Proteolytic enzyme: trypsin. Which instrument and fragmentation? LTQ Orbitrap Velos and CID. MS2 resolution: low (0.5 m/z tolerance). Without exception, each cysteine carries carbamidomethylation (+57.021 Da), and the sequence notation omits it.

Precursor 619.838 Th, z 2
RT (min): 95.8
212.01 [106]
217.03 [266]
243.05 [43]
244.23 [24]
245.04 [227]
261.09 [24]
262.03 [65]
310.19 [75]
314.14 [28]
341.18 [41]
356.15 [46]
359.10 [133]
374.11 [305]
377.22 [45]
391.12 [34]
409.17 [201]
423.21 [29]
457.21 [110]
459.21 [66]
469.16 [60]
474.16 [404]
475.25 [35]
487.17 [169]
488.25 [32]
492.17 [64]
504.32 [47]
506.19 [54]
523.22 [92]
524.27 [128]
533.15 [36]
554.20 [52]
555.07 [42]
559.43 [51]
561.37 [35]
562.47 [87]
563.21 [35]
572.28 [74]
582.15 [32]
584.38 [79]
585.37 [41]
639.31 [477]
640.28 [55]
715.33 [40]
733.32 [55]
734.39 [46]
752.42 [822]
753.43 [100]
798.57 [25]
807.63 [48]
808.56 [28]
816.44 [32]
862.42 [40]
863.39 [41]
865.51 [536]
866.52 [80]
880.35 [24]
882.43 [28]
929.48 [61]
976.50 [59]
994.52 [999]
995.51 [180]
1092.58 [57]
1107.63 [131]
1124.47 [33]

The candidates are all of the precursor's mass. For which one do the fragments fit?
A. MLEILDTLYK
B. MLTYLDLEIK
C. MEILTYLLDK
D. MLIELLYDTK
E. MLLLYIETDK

Chosen: A (MLEILDTLYK). Matched b and y ions: 16 for A, 5 for B, 10 for C, 8 for D and 7 for E.

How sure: 0.99
Peak annotations: y2 (310.19), y3 (423.21), y4 (524.27), y5 (639.31), y6 (752.42), y7 (865.51), y8 (994.52), y9 (1107.63), b2 (245.04), b3 (374.11), b4 (487.17), b6 (715.33), b7 (816.44), b8 (929.48), b9 (1092.58), y4-H2O (506.19), y8-H2O (976.50), b3-H2O (356.15), b4-H2O (469.16), a2 (217.03), a4 (459.21), a5 (572.28), b4 iso1 (488.25), y5 iso1 (640.28), y6 iso1 (753.43), y7 iso1 (866.52), y8 iso1 (995.51)